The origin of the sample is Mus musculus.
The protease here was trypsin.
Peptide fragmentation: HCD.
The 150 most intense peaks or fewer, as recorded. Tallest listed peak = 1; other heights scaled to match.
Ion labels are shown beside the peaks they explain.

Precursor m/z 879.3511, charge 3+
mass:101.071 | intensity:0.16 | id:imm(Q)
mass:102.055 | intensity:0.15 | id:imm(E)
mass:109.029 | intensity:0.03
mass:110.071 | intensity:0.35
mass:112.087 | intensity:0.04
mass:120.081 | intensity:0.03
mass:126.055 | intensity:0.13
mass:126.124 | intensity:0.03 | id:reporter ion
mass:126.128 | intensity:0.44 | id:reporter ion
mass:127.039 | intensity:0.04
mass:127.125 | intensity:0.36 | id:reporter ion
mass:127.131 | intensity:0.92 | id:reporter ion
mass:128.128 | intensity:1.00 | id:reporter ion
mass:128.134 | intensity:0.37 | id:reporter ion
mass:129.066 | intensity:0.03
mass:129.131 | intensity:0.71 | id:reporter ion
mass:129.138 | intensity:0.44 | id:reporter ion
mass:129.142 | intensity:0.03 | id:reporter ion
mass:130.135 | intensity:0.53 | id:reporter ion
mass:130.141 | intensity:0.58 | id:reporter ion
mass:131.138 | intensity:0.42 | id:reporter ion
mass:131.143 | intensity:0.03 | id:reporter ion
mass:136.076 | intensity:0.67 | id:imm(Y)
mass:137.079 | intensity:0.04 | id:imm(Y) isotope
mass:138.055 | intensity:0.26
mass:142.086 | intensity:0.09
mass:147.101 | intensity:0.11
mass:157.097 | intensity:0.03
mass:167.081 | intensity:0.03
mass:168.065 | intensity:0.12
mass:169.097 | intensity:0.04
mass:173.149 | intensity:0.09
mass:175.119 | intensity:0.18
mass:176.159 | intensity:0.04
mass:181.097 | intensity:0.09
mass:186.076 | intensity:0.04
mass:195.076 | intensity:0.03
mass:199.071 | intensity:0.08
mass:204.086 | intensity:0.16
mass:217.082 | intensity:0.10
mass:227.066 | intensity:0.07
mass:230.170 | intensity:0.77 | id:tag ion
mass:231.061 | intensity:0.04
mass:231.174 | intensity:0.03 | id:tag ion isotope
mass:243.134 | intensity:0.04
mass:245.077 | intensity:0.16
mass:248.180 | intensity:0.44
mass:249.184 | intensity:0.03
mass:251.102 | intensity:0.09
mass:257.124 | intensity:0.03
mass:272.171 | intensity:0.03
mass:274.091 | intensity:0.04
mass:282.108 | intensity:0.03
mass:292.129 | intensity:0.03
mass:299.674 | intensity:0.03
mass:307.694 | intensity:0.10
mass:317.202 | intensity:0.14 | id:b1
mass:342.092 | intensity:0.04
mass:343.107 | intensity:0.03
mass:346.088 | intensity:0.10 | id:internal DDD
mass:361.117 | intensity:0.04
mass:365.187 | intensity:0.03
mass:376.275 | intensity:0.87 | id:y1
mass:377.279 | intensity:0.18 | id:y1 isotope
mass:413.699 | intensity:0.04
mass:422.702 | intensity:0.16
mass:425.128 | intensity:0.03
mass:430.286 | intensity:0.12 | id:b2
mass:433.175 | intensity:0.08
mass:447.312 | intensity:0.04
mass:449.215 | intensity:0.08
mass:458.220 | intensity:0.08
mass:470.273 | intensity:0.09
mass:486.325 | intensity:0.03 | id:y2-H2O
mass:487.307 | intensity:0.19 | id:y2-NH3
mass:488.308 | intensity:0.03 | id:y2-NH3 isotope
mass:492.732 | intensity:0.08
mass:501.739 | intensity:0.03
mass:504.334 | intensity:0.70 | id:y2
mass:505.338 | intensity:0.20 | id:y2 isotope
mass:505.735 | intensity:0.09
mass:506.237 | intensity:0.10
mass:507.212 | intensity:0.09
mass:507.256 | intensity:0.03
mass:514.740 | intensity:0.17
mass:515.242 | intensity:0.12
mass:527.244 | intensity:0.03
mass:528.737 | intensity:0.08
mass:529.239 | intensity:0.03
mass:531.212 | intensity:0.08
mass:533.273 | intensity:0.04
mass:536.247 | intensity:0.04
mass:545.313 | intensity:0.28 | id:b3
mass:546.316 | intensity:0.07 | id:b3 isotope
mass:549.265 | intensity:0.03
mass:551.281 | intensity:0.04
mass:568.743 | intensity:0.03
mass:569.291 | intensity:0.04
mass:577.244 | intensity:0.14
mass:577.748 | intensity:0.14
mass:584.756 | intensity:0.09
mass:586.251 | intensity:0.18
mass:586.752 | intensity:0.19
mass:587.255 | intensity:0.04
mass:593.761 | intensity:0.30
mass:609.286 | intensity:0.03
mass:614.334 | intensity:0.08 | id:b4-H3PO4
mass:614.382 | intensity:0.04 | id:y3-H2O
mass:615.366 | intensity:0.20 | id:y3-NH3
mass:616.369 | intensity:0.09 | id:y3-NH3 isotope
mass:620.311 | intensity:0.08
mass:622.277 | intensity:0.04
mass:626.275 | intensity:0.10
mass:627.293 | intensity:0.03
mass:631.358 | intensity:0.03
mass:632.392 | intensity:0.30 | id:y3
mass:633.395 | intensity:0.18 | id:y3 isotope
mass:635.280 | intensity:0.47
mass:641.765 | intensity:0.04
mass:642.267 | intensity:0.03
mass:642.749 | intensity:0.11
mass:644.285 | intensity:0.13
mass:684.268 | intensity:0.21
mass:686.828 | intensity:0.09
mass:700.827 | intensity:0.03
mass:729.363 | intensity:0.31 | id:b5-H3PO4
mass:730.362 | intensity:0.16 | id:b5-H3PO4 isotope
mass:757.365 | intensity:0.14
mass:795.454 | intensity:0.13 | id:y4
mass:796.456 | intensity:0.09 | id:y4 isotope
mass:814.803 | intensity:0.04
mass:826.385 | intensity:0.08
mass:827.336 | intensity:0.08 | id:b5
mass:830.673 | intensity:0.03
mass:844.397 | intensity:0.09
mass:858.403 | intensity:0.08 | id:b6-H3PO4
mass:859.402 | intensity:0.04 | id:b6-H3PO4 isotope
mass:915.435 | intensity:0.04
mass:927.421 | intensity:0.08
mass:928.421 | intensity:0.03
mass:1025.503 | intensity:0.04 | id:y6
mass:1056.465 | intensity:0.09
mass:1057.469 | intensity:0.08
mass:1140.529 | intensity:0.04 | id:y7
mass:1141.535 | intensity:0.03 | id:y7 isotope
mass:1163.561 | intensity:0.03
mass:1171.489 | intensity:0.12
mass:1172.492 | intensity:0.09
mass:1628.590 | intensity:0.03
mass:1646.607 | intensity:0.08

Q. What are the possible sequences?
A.
  [+229.1629]-SLDS[+79.9663]DES[+79.9663]EDEDDDYQQK[+229.1629] (prob. 0.99)

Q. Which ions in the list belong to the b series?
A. b1, b2, b3 and b5.

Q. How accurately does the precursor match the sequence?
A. The theoretical m/z is 879.3453, which gives an error of +6.6 ppm.

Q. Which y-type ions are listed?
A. y1, y2, y3, y4, y6 and y7.

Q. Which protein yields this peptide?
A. 28 kDa heat- and acid-stable phosphoprotein (Pdap1, Q3UHX2), residues 57 to 73.